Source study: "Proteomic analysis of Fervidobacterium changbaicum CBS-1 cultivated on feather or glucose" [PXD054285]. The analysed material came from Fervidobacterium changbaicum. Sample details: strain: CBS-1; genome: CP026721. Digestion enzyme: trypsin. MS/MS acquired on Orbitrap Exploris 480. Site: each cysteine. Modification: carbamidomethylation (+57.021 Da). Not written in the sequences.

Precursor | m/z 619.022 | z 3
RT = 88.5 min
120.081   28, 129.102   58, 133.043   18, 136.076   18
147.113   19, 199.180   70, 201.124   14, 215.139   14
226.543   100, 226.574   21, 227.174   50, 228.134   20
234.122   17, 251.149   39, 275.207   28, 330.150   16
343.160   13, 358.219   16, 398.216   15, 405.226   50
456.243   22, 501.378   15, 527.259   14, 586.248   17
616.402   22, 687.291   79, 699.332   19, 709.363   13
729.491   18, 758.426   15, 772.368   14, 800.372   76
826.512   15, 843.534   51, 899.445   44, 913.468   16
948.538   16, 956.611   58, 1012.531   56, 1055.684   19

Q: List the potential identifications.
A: LHFECIVLNLDLLKK - secure

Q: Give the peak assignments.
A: {"147.113": "y1", "275.207": "y2", "501.378": "y4", "616.402": "y5", "729.491": "y6", "843.534": "y7", "956.611": "y8", "1055.684": "y9", "251.149": "b2", "398.216": "b3", "527.259": "b4", "687.291": "b5", "800.372": "b6", "899.445": "b7", "1012.531": "b8", "129.102": "y1-H2O", "826.512": "y7-NH3", "199.180": "int LL-CO", "227.174": "int LL", "228.134": "int LN", "343.160": "int NLD", "456.243": "int LNLD", "120.081": "imm(F)", "133.043": "imm(C(cam))"}

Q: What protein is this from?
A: Carbohydrate ABC transporter substrate-binding protein (CBS1_00525, A0ABX5QPJ0), residues 131 to 145.

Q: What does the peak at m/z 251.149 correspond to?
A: The ion b2 gives the peak at m/z 251.149; it corresponds to the first 2 residues (LH), charge 1+.